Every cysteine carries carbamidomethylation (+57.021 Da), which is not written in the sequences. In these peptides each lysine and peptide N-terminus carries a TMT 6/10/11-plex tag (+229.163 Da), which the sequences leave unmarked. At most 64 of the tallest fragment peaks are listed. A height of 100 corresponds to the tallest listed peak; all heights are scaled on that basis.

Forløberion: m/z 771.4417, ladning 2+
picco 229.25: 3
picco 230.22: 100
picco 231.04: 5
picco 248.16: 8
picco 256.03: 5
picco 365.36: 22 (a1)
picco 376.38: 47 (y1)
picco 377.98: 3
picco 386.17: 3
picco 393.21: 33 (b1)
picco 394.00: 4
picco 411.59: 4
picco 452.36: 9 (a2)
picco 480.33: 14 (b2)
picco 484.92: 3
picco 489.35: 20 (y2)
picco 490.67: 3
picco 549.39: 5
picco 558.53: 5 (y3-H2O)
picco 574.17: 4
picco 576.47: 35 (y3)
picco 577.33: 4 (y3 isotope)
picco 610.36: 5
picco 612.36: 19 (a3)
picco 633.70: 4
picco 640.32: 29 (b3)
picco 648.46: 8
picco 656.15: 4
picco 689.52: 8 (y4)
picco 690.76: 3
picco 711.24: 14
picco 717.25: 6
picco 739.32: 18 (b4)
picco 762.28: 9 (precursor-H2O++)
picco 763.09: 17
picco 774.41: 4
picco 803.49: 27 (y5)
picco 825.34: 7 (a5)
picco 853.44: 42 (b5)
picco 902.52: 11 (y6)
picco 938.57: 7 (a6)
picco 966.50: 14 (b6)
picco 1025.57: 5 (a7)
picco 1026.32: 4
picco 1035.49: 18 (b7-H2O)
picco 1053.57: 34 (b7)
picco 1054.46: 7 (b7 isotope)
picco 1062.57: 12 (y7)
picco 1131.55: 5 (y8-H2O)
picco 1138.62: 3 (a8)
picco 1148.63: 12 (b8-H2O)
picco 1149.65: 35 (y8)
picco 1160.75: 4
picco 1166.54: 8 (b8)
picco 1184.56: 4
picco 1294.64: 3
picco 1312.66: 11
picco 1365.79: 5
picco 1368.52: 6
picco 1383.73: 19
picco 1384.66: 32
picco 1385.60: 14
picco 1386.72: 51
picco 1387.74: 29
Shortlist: {"YSCVNLSIK": "99%"}
Chemical formula: C63[13C]8H118N14[15N]2O19S
Monoisotopic mass: 1540.8689 Da
Explained intensity: 57%
Cleavages seen: 8 of 8
Protein match: Gasdermin-D (Gsdmd, Q9D8T2)
Protein positions: 55-63
Organism: Mus musculus
Neutral mass: 1540.869 Da

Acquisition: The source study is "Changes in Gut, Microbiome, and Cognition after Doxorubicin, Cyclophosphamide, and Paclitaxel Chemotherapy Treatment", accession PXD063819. Taxon: Mus musculus. The digesting enzyme was trypsin. Spectra were acquired on Orbitrap Eclipse. Fragment tolerance: 0.5 m/z.